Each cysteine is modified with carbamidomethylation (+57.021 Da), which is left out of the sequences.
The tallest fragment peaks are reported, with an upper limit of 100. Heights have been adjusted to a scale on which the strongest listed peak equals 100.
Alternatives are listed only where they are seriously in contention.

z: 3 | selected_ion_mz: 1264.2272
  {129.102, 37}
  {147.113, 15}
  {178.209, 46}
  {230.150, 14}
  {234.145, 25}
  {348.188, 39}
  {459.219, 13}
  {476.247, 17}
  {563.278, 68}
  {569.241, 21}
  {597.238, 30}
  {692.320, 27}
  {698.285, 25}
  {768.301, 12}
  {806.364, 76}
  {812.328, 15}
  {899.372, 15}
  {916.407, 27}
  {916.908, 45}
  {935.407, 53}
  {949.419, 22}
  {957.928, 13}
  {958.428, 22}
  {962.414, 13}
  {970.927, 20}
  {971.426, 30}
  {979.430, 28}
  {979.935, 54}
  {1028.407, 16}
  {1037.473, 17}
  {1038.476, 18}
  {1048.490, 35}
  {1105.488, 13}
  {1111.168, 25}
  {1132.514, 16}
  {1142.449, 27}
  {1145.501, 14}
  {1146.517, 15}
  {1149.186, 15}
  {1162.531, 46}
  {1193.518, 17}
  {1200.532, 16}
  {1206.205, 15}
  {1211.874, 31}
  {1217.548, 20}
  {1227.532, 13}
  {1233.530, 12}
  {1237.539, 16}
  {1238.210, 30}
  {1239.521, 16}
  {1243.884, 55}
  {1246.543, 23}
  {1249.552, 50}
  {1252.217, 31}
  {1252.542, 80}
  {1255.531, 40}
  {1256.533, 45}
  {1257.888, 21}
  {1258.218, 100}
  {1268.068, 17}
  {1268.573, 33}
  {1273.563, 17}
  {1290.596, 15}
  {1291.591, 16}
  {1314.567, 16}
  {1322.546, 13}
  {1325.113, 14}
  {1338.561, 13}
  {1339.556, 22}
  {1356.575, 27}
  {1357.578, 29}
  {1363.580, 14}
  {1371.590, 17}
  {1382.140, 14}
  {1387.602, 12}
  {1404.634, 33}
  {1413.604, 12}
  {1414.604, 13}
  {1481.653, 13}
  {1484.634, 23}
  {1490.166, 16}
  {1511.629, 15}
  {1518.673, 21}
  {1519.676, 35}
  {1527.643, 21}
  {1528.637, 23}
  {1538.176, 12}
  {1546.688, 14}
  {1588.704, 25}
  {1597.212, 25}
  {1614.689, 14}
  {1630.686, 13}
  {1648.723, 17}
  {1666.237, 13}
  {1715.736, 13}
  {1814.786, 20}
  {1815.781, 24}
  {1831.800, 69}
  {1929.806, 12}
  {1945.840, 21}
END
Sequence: no peptide assigned
Precursor neutral mass: 3789.660 Da

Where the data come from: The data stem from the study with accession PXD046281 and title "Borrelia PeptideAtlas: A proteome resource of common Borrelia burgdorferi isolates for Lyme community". Sample organism: Borreliella burgdorferi. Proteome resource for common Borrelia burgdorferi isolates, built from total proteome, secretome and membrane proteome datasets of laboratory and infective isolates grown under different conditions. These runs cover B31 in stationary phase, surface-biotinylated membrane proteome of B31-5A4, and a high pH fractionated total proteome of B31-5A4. Sample conditions: run type: fraction series; strain: B31-5A4; extract: total proteome, high pH reversed-phase fractionation; fraction: fraction 7.